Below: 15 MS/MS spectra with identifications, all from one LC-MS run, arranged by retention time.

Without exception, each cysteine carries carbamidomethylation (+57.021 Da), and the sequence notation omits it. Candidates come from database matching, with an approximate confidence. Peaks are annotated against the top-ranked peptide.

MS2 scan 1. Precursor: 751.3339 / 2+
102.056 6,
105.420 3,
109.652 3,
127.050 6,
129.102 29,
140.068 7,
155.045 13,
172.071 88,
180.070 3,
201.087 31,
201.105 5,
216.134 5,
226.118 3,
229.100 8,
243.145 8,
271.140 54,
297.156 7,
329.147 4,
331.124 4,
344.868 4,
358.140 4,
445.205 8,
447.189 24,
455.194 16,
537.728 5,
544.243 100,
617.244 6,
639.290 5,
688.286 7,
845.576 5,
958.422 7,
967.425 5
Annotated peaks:
447.189: y4
544.243: y5 +P
172.071: b2 +GN
271.140: b3 +V
958.422: b10
201.087: y2-18
155.045: b2-17
243.145: a3
201.105: internal PM-28
216.134: internal SK
229.100: internal PM
331.124: internal AGDS
358.140: internal PME
445.205: internal DSKN
455.194: internal PPME
102.056: E immonium
Top candidate: GNVAGDSKNDPPMEA (confidence 90%)

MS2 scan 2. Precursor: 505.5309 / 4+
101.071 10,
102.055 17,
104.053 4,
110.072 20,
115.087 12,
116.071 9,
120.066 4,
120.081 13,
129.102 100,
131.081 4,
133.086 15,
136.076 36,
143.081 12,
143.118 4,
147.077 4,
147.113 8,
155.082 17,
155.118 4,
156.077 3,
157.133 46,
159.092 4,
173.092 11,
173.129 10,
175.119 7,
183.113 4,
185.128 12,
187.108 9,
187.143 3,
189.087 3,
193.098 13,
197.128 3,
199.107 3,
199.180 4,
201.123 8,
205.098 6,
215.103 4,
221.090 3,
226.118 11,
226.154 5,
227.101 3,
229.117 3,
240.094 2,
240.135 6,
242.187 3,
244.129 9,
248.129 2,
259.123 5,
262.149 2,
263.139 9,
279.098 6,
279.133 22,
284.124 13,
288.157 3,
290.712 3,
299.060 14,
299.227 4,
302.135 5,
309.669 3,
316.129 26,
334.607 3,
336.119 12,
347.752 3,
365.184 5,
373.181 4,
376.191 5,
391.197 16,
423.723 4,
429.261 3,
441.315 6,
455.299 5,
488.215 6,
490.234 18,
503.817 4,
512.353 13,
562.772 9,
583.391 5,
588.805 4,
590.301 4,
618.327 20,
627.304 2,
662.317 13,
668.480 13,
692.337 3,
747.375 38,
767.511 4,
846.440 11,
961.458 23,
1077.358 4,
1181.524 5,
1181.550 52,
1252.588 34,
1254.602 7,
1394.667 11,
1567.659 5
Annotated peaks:
175.119: y1 +R
262.149: y2 +S
376.191: y3 +N
490.234: y4 +N
618.327: y5 +K
309.669: y5^2+
747.375: y6 +E
846.440: y7 +V
423.723: y7^2+
961.458: y8 +D
562.772: y9^2+ +Y
1181.550: y10 +G
1252.588: y11 +A
662.317: y12^2+ +A
1394.667: y13 +A
185.128: b2 +AL
441.315: b4 +KK
512.353: b5 +A
767.511: b8 +LAA
365.184: y6-18^2+
157.133: a2
336.119: internal GYD
102.055: E immonium
136.076: Y immonium
Top candidate: ALKKALAAAGYDVEKNNSR (confidence 99%)

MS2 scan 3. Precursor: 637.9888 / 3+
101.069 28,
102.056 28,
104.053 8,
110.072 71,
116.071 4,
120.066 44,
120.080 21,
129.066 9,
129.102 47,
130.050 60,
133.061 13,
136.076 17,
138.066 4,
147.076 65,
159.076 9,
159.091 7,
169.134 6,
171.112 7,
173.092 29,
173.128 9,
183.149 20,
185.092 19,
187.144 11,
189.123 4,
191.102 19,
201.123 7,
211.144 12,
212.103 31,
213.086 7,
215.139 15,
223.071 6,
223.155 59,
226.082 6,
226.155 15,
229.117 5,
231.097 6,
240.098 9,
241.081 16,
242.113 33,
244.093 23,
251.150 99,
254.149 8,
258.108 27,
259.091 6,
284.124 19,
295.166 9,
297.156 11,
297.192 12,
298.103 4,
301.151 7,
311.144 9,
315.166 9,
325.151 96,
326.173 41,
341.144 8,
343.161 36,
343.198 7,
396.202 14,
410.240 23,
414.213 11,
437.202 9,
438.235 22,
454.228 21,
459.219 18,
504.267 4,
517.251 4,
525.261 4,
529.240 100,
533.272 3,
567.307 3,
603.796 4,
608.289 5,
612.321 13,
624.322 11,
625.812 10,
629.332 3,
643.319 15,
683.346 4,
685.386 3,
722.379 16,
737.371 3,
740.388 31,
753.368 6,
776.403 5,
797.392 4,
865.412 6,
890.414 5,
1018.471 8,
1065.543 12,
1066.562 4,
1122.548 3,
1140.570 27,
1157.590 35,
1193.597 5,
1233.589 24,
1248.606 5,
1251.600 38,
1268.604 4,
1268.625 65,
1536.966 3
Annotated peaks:
120.066: y1 +T
191.102: y2 +A
251.150: b2 +HL
414.213: b3 +Y
529.240: b4 +D
1140.570: b10
1268.625: b11 +Q
683.346: b12^2+ +P
797.392: b14^2+ +LD
102.056: y1-18
173.092: y2-18
301.151: y3-18
396.202: b3-18
504.267: b9-18^2+
1122.548: b10-18
1251.600: b11-17
625.812: b11-18^2+
223.155: a2
326.173: internal PLD
341.144: internal DQP
454.228: internal DQPL
110.072: H immonium
136.076: Y immonium
Top candidate: HLYDPKLGTDQPLDQAT (confidence 99%)

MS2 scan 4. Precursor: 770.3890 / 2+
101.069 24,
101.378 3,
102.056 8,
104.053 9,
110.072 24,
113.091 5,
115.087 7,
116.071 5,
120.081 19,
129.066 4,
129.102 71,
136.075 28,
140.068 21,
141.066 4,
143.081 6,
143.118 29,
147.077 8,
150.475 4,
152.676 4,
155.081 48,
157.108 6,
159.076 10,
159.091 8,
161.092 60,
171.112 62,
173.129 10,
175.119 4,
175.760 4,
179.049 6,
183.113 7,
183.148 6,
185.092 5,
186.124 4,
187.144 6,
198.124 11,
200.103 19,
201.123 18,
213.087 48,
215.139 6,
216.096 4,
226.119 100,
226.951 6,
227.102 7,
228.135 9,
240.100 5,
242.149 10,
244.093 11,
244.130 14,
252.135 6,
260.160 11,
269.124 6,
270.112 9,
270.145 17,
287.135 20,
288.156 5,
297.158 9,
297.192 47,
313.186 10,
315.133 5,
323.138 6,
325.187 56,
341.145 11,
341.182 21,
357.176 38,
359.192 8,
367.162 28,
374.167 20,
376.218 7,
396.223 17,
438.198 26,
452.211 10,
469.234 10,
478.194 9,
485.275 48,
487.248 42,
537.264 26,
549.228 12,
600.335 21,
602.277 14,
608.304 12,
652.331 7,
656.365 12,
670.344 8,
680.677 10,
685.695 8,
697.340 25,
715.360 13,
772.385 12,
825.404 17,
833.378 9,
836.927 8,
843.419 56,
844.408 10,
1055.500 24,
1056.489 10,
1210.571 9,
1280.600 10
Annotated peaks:
161.092: y2 +AA
260.160: y3 +V
485.275: y6 +PGA
825.404: y9 +QPD
201.123: b2 +IS
288.156: b3 +S
359.192: b4 +A
487.248: b5 +Q
600.335: b6 +L
715.360: b7 +D
843.419: b8 +Q
1055.500: b10 +PD
1280.600: b13 +PGA
143.081: y2-18
242.149: y3-18
313.186: y4-18
183.113: b2-18
270.145: b3-18
341.182: b4-18
469.234: b5-18
173.129: a2
226.119: internal PGA
228.135: internal GAV
269.124: internal SAQ-18
287.135: internal SAQ
325.187: internal PGAV
341.145: internal DQP
357.176: internal QLD
367.162: internal PDPG
374.167: internal SSAQ
396.223: internal PGAVA
438.198: internal QPDP
537.264: internal PDPGAV
101.069: Q immonium
Top candidate: ISSAQLDQPDPGAVAA (confidence 99%)

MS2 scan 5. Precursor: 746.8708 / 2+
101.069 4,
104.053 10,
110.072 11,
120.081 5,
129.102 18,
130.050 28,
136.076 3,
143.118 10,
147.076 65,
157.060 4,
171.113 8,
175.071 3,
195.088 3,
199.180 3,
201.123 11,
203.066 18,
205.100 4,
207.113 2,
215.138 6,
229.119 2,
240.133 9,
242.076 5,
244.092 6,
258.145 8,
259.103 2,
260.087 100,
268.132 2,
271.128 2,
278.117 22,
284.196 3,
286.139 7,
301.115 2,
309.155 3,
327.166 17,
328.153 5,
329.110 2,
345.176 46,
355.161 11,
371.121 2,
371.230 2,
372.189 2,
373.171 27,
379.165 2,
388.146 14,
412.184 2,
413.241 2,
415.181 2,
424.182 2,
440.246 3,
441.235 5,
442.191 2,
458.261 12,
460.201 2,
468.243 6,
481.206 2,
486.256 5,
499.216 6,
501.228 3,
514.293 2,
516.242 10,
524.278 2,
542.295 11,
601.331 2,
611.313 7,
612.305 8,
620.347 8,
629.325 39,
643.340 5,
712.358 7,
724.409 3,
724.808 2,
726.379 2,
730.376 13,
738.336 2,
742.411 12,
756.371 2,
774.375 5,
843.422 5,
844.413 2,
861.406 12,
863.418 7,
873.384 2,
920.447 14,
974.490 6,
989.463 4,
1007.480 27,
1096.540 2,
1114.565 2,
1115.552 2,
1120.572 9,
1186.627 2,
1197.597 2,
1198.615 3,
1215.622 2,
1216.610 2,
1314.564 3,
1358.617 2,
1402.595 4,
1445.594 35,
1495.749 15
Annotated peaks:
147.076: y1 +Q
278.117: y2 +M
379.165: y3 +T
620.347: y5 +KI
863.418: y7 +NE
920.447: y8 +G
1007.480: y9 +S
1120.572: y10 +L
203.066: b2 +SD
260.087: b3 +G
373.171: b4 +L
486.256: b5 +L
873.384: b9
1114.565: b11 +KI
1215.622: b12 +T
130.050: y1-17
989.463: y9-18
1216.610: y11-17
242.076: b3-18
355.161: b4-18
468.243: b5-18
612.305: b7-18
1197.597: b12-18
175.071: a2
345.176: a4
458.261: a5
143.118: internal GL-28
171.113: internal GL
201.123: internal LS
215.138: internal IT
240.133: internal EK-18
244.092: internal NE
258.145: internal EK
259.103: internal SGN
284.196: internal GLL
286.139: internal DGL
301.115: internal GNE
371.230: internal EKI
372.189: internal NEK
388.146: internal SGNE
104.053: M immonium
Top candidate: SDGLLSGNEKITMQ (confidence 99%)

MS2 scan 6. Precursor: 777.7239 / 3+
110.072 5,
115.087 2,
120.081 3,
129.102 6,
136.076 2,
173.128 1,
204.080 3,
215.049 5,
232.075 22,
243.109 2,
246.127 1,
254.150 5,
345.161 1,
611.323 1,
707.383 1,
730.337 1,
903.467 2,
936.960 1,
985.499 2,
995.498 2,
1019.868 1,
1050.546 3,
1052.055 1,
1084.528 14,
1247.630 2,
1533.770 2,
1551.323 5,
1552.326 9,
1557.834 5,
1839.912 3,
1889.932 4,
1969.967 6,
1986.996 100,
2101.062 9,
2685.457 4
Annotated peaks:
730.337: y5
1084.528: y8 +PKE
1533.770: y12
1889.932: y15 +NLE
1986.996: y16 +P
1050.546: y17^2+ +L
232.075: b2 +AC
345.161: b3 +L
1247.630: b11
936.960: y15-17^2+
1969.967: y16-17
985.499: y16-17^2+
204.080: a2
110.072: H immonium
120.081: F immonium
Top candidate: ACLPNLERVGHPKERCFTF (confidence 90%)

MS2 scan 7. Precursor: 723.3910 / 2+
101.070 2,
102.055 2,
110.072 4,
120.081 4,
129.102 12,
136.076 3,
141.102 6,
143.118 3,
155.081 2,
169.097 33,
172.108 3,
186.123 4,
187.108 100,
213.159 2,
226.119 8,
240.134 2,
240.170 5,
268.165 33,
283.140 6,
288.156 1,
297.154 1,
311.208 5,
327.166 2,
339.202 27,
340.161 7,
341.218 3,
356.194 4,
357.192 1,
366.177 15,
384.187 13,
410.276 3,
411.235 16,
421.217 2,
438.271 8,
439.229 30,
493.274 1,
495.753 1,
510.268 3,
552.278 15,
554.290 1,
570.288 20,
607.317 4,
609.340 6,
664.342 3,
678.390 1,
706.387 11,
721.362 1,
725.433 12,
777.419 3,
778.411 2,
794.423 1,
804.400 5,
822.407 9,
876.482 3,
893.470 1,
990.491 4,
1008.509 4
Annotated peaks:
187.108: y2 +PA
288.156: y3 +T
570.288: y7
1008.509: y13
268.165: b3 +AVP
339.202: b4 +A
438.271: b5 +V
777.419: b10
169.097: y2-18
327.166: y4-18
552.278: y7-18
990.491: y13-18
143.118: a2
240.170: a3
311.208: a4
410.276: a5
155.081: internal PG
226.119: internal PGA
283.140: internal PGAG
340.161: internal PGAGG
384.187: internal PGAGT
439.229: internal PGAGGV
493.274: internal PAVPGA
Top candidate: AVPAVPGAGGVPGAGTPA (confidence 90%)

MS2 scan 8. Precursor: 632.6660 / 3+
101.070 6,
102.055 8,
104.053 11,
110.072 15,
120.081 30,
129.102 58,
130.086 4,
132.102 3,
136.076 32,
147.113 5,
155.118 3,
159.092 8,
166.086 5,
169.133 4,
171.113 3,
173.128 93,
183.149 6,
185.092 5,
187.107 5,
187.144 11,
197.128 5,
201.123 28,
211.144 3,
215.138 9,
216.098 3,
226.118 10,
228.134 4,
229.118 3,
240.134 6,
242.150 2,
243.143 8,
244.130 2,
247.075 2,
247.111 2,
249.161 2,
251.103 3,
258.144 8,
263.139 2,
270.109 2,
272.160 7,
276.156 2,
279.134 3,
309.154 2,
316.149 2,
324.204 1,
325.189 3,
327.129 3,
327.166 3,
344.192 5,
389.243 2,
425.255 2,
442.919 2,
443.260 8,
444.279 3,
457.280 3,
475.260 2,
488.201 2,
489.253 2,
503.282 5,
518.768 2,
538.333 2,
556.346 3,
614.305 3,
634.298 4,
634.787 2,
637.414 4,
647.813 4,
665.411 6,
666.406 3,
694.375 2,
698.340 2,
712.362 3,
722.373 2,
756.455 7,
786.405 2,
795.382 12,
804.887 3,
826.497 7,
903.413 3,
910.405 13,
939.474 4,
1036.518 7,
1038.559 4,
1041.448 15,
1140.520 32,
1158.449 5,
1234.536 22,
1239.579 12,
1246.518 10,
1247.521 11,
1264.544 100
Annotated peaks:
147.113: y1 +K
276.156: y2 +E
389.243: y3 +L
503.282: y4 +N
795.382: y6 +YE
910.405: y7 +D
1041.448: y8 +M
1140.520: y9 +V
1239.579: y10 +V
201.123: b2 +SL
756.455: b7
129.102: y1-18
130.086: y1-17
258.144: y2-18
243.143: y4-18^2+
614.305: y5-18
173.128: a2
344.192: internal TNK
443.260: internal TNKV
102.055: E immonium
104.053: M immonium
136.076: Y immonium
Top candidate: SLITNKVVMDYENLEK (confidence 99%)

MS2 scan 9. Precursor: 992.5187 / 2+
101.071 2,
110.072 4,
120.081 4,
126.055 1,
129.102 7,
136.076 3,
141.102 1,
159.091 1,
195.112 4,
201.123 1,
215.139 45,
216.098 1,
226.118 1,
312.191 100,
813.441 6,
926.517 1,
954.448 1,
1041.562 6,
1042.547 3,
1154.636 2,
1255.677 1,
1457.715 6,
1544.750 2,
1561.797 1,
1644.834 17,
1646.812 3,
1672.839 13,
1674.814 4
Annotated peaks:
215.139: y2 +PV
312.191: y3 +P
813.441: b7
926.517: b8 +L
1041.562: b9 +D
1154.636: b10 +L
1255.677: b11 +T
1544.750: b14 +SDS
1672.839: b15 +Q
1644.834: a15
195.112: internal PP
201.123: internal SL
216.098: internal SQ
226.118: internal QP
101.071: Q immonium
Top candidate: VSLERLDLDLTSDSQPPV (confidence 90%)

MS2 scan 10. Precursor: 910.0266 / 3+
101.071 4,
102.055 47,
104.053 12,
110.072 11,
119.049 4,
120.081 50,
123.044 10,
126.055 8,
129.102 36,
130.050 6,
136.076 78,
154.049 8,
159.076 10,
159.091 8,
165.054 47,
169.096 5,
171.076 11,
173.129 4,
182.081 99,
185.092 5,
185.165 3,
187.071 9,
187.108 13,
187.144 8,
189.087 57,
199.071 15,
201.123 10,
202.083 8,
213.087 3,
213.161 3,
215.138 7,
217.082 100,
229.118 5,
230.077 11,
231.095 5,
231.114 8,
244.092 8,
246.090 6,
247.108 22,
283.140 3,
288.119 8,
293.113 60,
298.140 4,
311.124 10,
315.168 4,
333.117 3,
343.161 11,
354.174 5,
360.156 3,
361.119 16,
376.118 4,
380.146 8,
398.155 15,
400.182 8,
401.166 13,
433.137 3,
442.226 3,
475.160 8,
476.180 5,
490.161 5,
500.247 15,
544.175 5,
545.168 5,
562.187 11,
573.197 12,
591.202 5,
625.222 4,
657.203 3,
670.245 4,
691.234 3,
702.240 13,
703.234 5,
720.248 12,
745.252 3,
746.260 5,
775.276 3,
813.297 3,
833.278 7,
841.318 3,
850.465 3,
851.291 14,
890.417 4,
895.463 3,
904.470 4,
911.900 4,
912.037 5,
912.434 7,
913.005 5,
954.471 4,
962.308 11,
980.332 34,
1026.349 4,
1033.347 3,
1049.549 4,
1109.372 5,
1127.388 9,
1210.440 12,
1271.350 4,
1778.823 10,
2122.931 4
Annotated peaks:
182.081: y1 +Y
311.124: y2 +E
398.155: y3 +S
159.076: b2 +TG
288.119: b3 +E
476.180: b5 +GM
591.202: b6 +D
720.248: b7 +E
851.291: b8 +M
980.332: b9 +E
293.113: y2-18
380.146: y3-18
573.197: b6-18
702.240: b7-18
833.278: b8-18
1210.440: b11-18
244.092: internal GEG
343.161: internal NDL
361.119: internal MND
376.118: internal MDE
433.137: internal EGMD
442.226: internal NDLV
475.160: internal NMND
102.055: E immonium
104.053: M immonium
120.081: F immonium
136.076: Y immonium
Top candidate: TGEGMDEMEFTEAESNMNDLVSEY (confidence 90%)

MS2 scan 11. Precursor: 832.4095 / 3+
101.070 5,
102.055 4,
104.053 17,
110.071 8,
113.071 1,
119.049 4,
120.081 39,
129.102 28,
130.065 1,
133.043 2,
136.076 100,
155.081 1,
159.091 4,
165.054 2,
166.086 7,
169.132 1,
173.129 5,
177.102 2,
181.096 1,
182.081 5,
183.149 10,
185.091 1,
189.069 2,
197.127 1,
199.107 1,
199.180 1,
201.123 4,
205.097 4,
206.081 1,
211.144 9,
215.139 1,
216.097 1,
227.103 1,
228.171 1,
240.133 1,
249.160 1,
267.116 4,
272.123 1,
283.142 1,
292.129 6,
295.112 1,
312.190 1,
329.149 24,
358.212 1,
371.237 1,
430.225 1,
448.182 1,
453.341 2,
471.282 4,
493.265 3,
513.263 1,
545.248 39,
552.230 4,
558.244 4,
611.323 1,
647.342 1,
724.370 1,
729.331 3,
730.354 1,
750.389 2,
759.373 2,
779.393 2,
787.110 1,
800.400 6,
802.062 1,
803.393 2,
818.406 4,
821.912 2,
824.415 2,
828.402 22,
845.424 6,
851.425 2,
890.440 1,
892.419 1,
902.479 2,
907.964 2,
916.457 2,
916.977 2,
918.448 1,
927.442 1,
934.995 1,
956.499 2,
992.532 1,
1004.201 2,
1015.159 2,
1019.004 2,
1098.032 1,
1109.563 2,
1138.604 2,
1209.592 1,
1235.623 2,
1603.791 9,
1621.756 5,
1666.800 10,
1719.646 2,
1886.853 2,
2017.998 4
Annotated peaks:
166.086: y1 +F
329.149: y2 +Y
430.225: b3 +RLC
545.248: b4 +D
729.331: b6 +PS
828.402: b7 +V
956.499: b8 +K
724.370: b12^2+
916.457: b16^2+
918.448: y16-18^2+
513.263: b9-18^2+
1138.604: b10-18
759.373: b13-17^2+
1603.791: b14-18
851.425: b15-17^2+
907.964: b16-17^2+
2017.998: b18-18
173.129: internal SI-28
177.102: internal FG-28
183.149: internal PL-28
185.091: internal PS
189.069: internal GM
201.123: internal SI
205.097: internal FG
211.144: internal PL
216.097: internal QS
228.171: internal VK
267.116: internal MY-28
272.123: internal SSP
292.129: internal YQ
295.112: internal MY
358.212: internal PLF
101.070: Q immonium
104.053: M immonium
120.081: F immonium
133.043: C(cam) immonium
136.076: Y immonium
Top candidate: RLCDPSVKSIYQSSPLFGMYF (confidence 99%)

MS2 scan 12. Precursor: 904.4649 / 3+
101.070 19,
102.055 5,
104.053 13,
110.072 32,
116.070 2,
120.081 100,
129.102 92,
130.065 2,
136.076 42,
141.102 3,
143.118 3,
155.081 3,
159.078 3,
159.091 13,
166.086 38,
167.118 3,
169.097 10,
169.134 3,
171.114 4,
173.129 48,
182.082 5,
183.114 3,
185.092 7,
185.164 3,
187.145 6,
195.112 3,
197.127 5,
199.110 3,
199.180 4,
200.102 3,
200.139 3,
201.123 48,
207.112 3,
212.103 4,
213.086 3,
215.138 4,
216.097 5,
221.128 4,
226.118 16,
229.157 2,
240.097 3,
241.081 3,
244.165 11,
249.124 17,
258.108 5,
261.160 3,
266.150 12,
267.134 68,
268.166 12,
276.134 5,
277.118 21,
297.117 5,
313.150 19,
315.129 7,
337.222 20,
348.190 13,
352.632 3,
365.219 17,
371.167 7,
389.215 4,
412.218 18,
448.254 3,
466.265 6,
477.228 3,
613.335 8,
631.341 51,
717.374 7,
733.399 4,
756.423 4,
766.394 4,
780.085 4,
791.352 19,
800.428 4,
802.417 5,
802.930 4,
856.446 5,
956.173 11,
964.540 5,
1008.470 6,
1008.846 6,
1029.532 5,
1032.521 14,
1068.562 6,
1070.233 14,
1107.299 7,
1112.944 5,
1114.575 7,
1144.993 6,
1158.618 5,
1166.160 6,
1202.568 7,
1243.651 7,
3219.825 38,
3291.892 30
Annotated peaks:
166.086: y1 +F
267.134: y2 +T
631.341: y6
201.123: b2 +SI
348.190: b3 +F
477.228: b4 +E
791.352: b7 +GQE
1202.568: b11
249.124: y2-18
613.335: y6-18
183.114: b2-18
1032.521: b18-17^2+
173.129: a2
266.150: internal PPA
268.166: internal PAV
297.117: internal EGQ-18
313.150: internal PSQ
315.129: internal EGQ
365.219: internal PPAV
389.215: internal IFQ
412.218: internal PSQV
466.265: internal PPAVT
101.070: Q immonium
102.055: E immonium
120.081: F immonium
Top candidate: SIFEGQEPSQVIFQFKTNPPAVTF (confidence 90%)

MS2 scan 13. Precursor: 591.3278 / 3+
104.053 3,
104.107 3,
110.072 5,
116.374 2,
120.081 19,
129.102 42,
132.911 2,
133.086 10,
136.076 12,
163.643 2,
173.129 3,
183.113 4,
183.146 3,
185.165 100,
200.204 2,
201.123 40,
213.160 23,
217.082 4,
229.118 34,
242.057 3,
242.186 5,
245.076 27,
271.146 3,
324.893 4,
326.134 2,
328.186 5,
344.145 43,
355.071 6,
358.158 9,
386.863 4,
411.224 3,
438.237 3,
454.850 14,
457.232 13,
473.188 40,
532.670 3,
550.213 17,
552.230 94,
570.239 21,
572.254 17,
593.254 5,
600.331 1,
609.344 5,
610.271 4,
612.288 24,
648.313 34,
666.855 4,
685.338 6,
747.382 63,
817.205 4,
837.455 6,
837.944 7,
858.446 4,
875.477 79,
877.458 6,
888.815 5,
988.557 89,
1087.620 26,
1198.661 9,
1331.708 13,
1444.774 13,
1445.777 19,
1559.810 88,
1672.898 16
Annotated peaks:
648.313: y4
747.382: y5 +V
875.477: y6 +K
438.237: y6^2+
988.557: y7 +I
1087.620: y8 +V
1331.708: y10 +DE
1444.774: y11 +L
1559.810: y12 +D
1672.898: y13 +L
213.160: b2 +VL
328.186: b3 +D
685.338: b6 +LDE
858.446: y6-17
1198.661: y9-18
600.331: y9-17^2+
185.165: a2
201.123: internal LD-28
217.082: internal DE-28
229.118: internal LD
242.186: internal IK
245.076: internal DE
344.145: internal DLD
358.158: internal LDE
457.232: internal LDLD
473.188: internal DLDE
120.081: F immonium
136.076: Y immonium
1445.777: y11 isotope
Top candidate: VLDLDEVIKVYRYF (confidence 99%)

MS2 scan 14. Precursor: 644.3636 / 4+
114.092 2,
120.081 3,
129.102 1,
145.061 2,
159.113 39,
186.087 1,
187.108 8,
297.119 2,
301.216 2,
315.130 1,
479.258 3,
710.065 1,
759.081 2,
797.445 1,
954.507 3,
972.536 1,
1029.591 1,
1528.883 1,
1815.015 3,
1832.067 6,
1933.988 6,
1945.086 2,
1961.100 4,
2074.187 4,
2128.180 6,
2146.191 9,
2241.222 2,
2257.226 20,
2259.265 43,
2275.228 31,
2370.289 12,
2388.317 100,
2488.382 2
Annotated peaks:
1528.883: y13
1832.067: y15 +FR
1961.100: y16 +E
2074.187: y17 +L
2259.265: y19 +GQ
2388.317: y20 +E
187.108: b2 +SV
114.092: y1-18
954.507: y8-17
1815.015: y15-17
972.536: y16-17^2+
2241.222: y19-18
2370.289: y20-18
159.113: a2
186.087: internal GQ
297.119: internal EGQ-18
315.130: internal EGQ
120.081: F immonium
Top candidate: SVEGQLEFRALLFIPRRAPFDL (confidence 90%)

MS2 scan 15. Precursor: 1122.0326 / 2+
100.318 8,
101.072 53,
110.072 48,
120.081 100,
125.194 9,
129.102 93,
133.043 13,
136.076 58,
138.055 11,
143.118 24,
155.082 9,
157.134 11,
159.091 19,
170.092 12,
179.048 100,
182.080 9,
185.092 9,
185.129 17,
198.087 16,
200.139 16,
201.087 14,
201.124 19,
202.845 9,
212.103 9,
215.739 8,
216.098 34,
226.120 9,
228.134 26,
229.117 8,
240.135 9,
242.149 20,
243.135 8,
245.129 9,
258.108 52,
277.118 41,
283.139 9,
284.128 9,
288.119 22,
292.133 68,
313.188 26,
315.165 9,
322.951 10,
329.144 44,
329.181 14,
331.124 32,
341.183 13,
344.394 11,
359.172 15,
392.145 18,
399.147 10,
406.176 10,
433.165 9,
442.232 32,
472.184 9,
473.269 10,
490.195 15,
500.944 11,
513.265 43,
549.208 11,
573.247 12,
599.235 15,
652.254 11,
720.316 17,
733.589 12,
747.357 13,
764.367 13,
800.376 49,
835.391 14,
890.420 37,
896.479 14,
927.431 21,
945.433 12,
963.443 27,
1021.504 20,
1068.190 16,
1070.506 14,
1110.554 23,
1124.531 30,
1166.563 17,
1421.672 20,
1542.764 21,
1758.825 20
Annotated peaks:
179.048: y1 +C
292.133: y2 +L
406.176: y3 +N
185.129: b2 +AL
313.188: b3 +Q
442.232: b4 +E
513.265: b5 +A
800.376: b8 +SEA
963.443: b9 +Y
490.195: y4-17
945.433: b9-18
157.134: a2
288.119: internal EAS
329.144: internal QEA
329.181: internal TNL
331.124: internal DTN
392.145: internal FED
101.072: Q immonium
120.081: F immonium
133.043: C(cam) immonium
136.076: Y immonium
Top candidate: ALQEASEAYLVGLFEDTNLC (confidence 90%)

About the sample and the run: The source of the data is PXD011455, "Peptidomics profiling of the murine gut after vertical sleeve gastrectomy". The analysed material came from Mus musculus. Sample details: extract: 80% acetonitrile supernatant, HLB solid phase extraction, reduced and alkylated peptides. Keep in mind that nobody digested this sample with a protease before measuring it. Spectra were acquired on Q Exactive.